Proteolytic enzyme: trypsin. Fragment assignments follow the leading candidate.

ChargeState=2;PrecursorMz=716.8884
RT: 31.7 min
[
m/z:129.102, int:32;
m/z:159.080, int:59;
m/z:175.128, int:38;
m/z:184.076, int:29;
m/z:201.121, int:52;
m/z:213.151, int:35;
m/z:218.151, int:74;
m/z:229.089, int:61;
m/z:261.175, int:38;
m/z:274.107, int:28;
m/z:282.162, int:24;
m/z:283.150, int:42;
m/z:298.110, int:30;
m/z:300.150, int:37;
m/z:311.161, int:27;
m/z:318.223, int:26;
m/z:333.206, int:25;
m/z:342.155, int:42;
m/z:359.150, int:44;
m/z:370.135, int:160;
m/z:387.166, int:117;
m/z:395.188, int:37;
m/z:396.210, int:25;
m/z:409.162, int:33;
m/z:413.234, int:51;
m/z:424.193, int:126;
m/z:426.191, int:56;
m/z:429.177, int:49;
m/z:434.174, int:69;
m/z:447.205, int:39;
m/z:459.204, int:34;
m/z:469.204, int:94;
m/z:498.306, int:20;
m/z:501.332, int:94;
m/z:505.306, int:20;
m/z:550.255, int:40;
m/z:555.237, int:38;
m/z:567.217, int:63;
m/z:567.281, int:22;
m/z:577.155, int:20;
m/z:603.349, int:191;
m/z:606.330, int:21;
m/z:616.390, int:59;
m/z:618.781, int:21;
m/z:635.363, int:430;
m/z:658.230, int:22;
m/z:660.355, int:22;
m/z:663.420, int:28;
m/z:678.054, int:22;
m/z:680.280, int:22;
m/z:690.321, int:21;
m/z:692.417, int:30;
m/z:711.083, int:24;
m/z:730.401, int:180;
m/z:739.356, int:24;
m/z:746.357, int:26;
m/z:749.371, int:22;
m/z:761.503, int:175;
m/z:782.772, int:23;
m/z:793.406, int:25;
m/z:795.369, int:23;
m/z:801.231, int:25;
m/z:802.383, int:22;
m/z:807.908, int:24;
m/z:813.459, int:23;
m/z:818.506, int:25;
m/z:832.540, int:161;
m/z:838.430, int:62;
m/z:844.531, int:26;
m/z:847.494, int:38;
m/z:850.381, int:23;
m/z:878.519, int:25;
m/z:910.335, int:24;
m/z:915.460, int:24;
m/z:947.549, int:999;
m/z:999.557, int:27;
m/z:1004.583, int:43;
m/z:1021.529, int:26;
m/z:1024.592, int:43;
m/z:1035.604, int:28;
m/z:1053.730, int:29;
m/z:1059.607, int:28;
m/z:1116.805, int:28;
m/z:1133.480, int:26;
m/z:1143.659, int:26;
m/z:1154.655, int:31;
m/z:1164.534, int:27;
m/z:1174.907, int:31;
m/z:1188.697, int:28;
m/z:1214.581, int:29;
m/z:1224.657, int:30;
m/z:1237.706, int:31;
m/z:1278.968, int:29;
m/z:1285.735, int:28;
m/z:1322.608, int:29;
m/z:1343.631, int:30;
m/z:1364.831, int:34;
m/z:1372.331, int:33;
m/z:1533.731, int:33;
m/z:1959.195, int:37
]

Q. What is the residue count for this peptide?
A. 14 residues long.

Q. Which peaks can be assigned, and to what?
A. 218.151 is y2+, 501.332 is y5+, 761.503 is y7+, 832.540 is y8+, 947.549 is y9+, 159.080 is b2+, 387.166 is b4+, 129.102 is y1-H2O+, 201.121 is y2-NH3+, 1143.659 is y11-NH3+, 370.135 is b4-NH3+, 469.204 is b5-NH3+, 915.460 is b9-NH3+

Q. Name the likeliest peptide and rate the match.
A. TGNNVDALFLAVAK (99%)

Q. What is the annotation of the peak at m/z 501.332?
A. It is y5+ at m/z 501.332: the last 5 residues (LAVAK), charge 1+.

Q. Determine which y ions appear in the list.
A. y2, y5, y7, y8 and y9.

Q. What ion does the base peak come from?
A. m/z 947.549: y9+, the last 9 residues (DALFLAVAK), charge 1+.

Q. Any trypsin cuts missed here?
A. Zero.